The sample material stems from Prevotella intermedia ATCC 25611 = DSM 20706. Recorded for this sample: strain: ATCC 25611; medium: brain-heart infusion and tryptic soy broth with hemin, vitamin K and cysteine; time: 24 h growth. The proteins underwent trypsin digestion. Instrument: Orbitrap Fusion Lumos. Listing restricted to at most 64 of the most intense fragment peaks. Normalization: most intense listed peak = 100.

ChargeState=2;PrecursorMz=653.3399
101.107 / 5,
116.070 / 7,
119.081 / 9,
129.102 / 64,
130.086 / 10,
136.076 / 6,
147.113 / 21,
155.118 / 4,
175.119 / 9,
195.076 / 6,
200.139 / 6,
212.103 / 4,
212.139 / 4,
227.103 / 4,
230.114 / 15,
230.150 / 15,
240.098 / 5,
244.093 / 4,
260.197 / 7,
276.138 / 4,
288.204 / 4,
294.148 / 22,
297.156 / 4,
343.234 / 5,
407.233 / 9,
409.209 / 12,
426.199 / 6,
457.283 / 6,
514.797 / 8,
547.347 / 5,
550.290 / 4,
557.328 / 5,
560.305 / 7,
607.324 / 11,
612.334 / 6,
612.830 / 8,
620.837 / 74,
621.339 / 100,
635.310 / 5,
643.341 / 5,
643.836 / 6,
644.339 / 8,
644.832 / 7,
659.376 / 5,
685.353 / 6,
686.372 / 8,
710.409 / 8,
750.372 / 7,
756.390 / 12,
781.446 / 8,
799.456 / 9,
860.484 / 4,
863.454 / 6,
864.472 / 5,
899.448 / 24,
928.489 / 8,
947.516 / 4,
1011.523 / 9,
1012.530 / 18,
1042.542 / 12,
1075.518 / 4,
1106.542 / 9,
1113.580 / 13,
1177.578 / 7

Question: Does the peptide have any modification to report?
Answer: Yep: methylation on E8 and oxidation on M10.

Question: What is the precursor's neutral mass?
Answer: 1304.665 Da, obtained as 2 × (m/z − 1.00728).

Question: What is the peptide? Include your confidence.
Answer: KANELEAE(+14.02)IM(+15.99)K
Assignment confidence: highly likely, 90%

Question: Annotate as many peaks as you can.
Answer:
* 101.107 = a1
* 129.102 = y1-H2O
* 130.086 = y1-NH3
* 147.113 = y1
* 200.139 = b2
* 230.150 = y2-CH4SO
* 244.093 = int NE
* 276.138 = y2-H2O
* 294.148 = y2
* 297.156 = b3-NH3
* 343.234 = y3-CH4SO
* 407.233 = y3
* 426.199 = b4-NH3
* 550.290 = y4
* 557.328 = y5-CH4SO
* 621.339 = parent-CH4SO²⁺
* 644.339 = parent-H2O²⁺
* 644.832 = parent-NH3²⁺
* 685.353 = b6
* 686.372 = y6-CH4SO
* 750.372 = y6
* 756.390 = b7
* 799.456 = y7-CH4SO
* 863.454 = y7
* 899.448 = b8
* 1012.530 = b9
* 1042.542 = y9-CH4SO
* 1106.542 = y9
* 1113.580 = y10-CH4SO
* 1177.578 = y10

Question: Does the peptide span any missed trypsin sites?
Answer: 1 altogether: after K1.

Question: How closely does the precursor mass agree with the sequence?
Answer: Calc. m/z 653.3396, error +0.5 ppm.

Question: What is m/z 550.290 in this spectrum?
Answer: m/z 550.290 is assigned as y4, that is, the last 4 residues (EIMK), charge 1+.

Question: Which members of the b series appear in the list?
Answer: b2, b6, b7, b8 and b9.